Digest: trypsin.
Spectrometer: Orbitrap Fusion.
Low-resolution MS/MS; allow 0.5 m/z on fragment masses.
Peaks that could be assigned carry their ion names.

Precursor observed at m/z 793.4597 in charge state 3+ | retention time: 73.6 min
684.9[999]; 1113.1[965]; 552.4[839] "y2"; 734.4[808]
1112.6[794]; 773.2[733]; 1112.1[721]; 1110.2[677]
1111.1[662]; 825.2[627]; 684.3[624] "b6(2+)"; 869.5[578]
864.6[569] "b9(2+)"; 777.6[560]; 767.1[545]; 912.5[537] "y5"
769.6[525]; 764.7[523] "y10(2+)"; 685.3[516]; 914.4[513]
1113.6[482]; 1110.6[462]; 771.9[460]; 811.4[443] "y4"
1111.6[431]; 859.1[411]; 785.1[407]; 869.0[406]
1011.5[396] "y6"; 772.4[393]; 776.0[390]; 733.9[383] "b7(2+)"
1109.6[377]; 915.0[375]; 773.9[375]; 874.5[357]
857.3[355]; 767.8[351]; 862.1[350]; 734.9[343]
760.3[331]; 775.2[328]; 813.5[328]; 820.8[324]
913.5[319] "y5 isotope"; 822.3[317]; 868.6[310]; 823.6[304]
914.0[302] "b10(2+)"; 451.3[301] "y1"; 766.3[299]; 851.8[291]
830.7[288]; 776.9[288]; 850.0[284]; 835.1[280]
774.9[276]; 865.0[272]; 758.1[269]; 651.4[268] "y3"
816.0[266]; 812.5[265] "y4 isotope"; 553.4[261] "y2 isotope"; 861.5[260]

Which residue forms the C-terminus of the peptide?
Lysine, i.e. K.

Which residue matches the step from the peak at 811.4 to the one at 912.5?
Subtraction gives 101.1, which matches the residue mass of threonine (T) (101.0).

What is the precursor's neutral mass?
The value is 2377.357 Da, the product of (m/z − 1.00728) and 3.

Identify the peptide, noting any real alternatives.
[TMTpro]-LK[TMTpro]LEC[Carbamidomethyl]DVTC[Carbamidomethyl]VTK[TMTpro]
Match confidence: 99%

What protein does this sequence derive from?
Serine peptidase inhibitor, Kunitz type 4 (SPINT4, F7E004), residues 83 to 94 (other genes whose proteins hold it: 1).

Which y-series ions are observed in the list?
y1, y2, y3, y4, y5, y6 and y10.

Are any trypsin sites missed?
Uncut after K2; total 1.

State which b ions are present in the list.
b6, b7, b9 and b10.